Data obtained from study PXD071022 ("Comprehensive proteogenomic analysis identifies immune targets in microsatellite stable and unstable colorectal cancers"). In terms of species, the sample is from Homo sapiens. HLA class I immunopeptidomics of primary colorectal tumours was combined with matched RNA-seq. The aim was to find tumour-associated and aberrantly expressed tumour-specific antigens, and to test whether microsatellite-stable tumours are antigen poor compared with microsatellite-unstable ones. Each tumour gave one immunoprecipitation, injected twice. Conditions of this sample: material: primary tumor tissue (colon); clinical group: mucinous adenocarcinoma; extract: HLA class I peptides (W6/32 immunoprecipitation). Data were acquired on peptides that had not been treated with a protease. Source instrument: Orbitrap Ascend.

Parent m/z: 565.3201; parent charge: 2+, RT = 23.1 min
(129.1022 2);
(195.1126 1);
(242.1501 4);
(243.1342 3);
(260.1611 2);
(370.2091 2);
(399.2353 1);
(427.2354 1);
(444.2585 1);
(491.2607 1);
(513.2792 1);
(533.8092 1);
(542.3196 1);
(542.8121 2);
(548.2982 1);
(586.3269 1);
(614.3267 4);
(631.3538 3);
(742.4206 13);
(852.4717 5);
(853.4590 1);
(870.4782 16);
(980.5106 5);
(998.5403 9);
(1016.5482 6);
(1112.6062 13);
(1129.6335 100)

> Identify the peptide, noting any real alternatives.
1) RLENTKQQL	confident

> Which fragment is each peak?
242.1501  y(2)-H2O
243.1342  y(2)-NH3
260.1611  y(2)
370.2091  y(3)-H2O
399.2353  b(3)
427.2354  b(7)-NH3++
491.2607  b(8)-NH3++
513.2792  b(4)
614.3267  b(5)
742.4206  b(6)
852.4717  b(7)-H2O
853.4590  b(7)-NH3
870.4782  b(7)
998.5403  b(8)
1129.6335  prec

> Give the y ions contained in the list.
y2.

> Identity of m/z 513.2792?
The ion at m/z 513.2792 is b(4), corresponding to the first 4 residues (RLEN), charge 1+.

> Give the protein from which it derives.
Serum response factor-binding protein 1 (SRFBP1, Q8NEF9), residues 388 to 396.